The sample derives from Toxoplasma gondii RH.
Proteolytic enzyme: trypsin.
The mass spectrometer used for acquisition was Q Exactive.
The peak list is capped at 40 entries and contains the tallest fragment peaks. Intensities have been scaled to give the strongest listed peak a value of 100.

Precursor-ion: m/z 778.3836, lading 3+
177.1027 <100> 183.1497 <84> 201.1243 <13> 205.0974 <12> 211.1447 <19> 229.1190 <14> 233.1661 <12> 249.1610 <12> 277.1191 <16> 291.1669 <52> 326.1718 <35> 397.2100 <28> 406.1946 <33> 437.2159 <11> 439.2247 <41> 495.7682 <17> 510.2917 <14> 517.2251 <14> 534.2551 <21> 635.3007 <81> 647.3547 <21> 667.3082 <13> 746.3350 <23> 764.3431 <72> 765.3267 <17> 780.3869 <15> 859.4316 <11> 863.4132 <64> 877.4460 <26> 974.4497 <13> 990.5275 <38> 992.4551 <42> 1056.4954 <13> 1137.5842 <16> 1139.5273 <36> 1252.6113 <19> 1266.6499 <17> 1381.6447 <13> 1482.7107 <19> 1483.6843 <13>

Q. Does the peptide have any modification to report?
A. Negative.

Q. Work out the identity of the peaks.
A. 291.1669 is y3 +GSK, 406.1946 is y4 +D, 534.2551 is y5 +Q, 635.3007 is y6 +T, 764.3431 is y7 +E, 863.4132 is y8 +V, 992.4551 is y9 +E, 1139.5273 is y10 +F, 1252.6113 is y11 +L, 1381.6447 is y12 +E, 1482.7107 is y13 +T, 205.0974 is b2 +GF, 517.2251 is y5-NH3, 746.3350 is y7-H2O, 974.4497 is y9-H2O, 177.1027 is a2, 183.1497 is internal PI-CO, 201.1243 is internal ID-CO, 211.1447 is internal PI, 229.1190 is internal ID, 277.1191 is internal FE, 326.1718 is internal PID, 397.2100 is internal PIDA, 437.2159 is internal DALH, 510.2917 is internal PIDAL, 647.3547 is internal PIDALH

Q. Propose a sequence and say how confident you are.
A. {"GFPIDALHTELFEVETQDGSK": "99%"}

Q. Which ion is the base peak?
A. m/z 177.1027 = a2; the first 2 residues (GF), charge 1+, minus CO.

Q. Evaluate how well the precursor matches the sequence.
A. The calculated m/z equals 778.3814; accordingly, the error equals +2.9 ppm.